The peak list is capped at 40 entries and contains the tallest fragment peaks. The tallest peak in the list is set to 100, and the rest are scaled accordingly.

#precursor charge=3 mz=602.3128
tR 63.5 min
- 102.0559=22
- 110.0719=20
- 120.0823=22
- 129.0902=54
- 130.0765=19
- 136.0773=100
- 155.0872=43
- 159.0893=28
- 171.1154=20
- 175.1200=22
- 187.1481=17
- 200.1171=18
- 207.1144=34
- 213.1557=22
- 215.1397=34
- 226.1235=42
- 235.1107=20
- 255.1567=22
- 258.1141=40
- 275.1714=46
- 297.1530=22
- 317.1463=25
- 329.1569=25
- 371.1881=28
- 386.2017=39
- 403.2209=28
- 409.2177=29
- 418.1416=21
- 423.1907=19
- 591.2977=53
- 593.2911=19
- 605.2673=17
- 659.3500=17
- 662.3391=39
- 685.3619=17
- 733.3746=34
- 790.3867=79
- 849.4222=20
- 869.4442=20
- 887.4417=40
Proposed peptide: AYGAEIVLTPGAAGMQGAK
Certainty: probable
Other possibilities: nothing close
PTMs: none
Molecular formula: C79H129N21O25S
Monoisotopic mass: 1803.9189 Da
Precursor error: -1.3 ppm
Bonds covered: 7 of 18
From protein: Cysteine synthase (Cgl2562, Q8NML1)
Protein positions: 106-124
Species: Corynebacterium glutamicum
Order taken from the database: A1-Y2, G3-T9, G14-Q16, G17-K19
Peak assignments: imm. E = 102.0559; imm. Y = 136.0773; a(2) = 207.1144; b(2) = 235.1107; y(3) = 275.1714; y(4)-NH3 = 386.2017; y(6) = 591.2977; y(7) = 662.3391; y(8) = 733.3746; y(9) = 790.3867; y(10) = 887.4417

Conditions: This one is from Corynebacterium glutamicum ATCC 13032. The study examines how the soil bacterium Corynebacterium glutamicum adjusts its proteome to iron limitation during growth in glucose minimal medium. Wild-type cells were grown with regular (36 µM) or low (1 µM) iron in biological triplicates, with technical replicates, and harvested in late exponential phase. They were analysed by shotgun nanoLC-MS/MS and SWATH-MS quantification. Experimental condition: strain: ATCC 13032; genotype: wild type; material: cells; medium: glucose minimal medium; time: late exponential phase; treatment: regular iron; dose: 36 µM iron. Proteolysis was carried out with trypsin. The experiment used TripleTOF 6600 as its mass spectrometer.